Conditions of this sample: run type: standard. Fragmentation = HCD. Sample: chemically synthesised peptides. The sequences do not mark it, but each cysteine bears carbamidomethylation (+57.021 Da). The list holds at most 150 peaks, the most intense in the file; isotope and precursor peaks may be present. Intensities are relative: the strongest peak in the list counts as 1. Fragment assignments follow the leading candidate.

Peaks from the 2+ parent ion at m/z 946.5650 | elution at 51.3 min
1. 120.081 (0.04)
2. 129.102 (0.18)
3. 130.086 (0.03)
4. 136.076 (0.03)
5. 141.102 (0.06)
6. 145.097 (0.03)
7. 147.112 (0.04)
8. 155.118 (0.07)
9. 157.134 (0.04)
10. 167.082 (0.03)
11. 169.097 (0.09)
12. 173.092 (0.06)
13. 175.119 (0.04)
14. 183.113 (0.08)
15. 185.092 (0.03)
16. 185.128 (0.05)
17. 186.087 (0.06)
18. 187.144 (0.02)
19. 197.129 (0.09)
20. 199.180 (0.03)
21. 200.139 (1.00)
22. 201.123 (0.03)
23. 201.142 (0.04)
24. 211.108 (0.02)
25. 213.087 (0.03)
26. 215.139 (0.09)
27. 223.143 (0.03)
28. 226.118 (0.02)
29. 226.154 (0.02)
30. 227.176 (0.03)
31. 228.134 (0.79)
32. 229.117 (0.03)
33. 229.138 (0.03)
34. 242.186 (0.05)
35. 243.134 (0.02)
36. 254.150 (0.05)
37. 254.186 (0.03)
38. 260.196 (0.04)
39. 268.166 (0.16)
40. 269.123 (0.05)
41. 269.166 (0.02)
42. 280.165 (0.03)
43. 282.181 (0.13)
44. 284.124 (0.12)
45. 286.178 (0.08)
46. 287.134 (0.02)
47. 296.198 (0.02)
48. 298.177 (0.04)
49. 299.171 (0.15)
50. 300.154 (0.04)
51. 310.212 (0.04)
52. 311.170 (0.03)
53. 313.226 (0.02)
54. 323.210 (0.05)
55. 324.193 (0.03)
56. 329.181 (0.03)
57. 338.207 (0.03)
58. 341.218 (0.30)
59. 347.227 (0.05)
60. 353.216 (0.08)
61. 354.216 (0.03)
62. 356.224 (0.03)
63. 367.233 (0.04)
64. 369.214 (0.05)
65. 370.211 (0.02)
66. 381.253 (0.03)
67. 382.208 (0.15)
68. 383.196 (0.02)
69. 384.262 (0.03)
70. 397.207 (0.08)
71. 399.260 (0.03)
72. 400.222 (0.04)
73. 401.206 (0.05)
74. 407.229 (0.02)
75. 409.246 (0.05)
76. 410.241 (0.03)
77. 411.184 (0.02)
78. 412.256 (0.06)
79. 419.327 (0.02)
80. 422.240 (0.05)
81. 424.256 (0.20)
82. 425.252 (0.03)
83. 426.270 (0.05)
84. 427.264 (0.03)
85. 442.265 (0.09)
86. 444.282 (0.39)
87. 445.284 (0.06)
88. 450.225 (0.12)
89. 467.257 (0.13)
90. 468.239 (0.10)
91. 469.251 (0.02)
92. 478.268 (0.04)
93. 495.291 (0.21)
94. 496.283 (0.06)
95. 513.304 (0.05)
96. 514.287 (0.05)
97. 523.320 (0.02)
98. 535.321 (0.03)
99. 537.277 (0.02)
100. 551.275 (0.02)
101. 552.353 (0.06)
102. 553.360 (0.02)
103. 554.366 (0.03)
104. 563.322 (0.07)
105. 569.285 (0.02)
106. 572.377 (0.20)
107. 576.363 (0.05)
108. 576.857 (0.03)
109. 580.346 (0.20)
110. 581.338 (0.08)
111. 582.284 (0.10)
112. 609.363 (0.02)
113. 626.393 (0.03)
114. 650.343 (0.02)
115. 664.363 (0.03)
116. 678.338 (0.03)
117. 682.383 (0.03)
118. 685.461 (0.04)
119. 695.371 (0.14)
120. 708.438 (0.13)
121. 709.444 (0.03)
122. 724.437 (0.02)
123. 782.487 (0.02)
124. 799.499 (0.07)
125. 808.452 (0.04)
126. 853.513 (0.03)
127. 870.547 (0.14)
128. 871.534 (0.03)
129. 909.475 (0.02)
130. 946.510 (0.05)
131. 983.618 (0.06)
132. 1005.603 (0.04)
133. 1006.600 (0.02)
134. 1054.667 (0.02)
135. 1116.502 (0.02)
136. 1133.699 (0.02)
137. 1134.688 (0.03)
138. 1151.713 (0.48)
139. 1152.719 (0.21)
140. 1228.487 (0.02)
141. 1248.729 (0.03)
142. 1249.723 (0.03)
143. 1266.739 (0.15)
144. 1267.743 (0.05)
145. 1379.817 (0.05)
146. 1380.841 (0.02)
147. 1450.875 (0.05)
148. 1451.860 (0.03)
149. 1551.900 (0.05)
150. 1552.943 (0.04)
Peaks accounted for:
y1 +K: 147.11
y2 +L: 260.20
y3 +S: 347.23
y4 +P: 444.28
y5 +K: 572.38
y6 +L: 685.46
y7 +N: 799.50
y8 +A: 870.55
y9 +I: 983.62
y10 +A: 1054.67
y11 +P: 1151.71
y11++: 576.36
y12 +D: 1266.74
y13 +I: 1379.82
y14 +A: 1450.88
y15 +T: 1551.90
b2 +NI: 228.13
b3 +L: 341.22
b4 +T: 442.27
b5 +A: 513.30
b6 +I: 626.39
y1-H2O: 129.10
y1-NH3: 130.09
y2-H2O: 242.19
y4-H2O: 426.27
y5-H2O: 554.37
y7-NH3: 782.49
y8-NH3: 853.51
y11-H2O: 1133.70
y11-NH3: 1134.69
y12-H2O: 1248.73
y12-NH3: 1249.72
b2-NH3: 211.11
b3-H2O: 323.21
b3-NH3: 324.19
b4-H2O: 424.26
b5-H2O: 495.29
b5-NH3: 496.28
b6-NH3: 609.36
b16-NH3++: 808.45
a2: 200.14
a3: 313.23
internal-PA-CO: 141.10
internal-TA-CO: 145.10
internal-AI-CO: 157.13
internal-PS-H2O: 167.08
internal-PA: 169.10
internal-TA: 173.09
internal-SL-H2O: 183.11
internal-PS: 185.09
internal-AI: 185.13
internal-AN: 186.09
internal-LT-CO: 187.14
internal-LT-H2O: 197.13
internal-IL-CO: 199.18
internal-SL: 201.12
internal-DP: 213.09
internal-LT: 215.14
internal-KP: 226.15
internal-IL: 227.18
internal-ID: 229.12
internal-LTA-H2O: 268.17
internal-PSL-H2O: 280.17
internal-PAI: 282.18
internal-DPA: 284.12
internal-LTA: 286.18
internal-PSL: 298.18
internal-IAN: 299.17
internal-AID: 300.15
internal-PAIA: 353.22
internal-AIAN: 370.21
internal-AIDP: 397.21
internal-ILTA: 399.26
internal-TAID: 401.21
internal-IANL: 412.26
internal-ANLK: 427.26
internal-PAIANL: 580.35
a2 M+1: 201.14
b2 M+1: 229.14
internal-PAIA M+1: 354.22
y4 M+1: 445.28
y11 M+1: 1152.72
y12 M+1: 1267.74
Top candidate: NILTAIDPAIANLKPSLK
Probability correct: 99%
PTMs: none | Elemental formula: C86H150N22O25 | Theoretical neutral mass: 1891.1142 Da | Error: +0.6 ppm | Observed mass: 1891.115 Da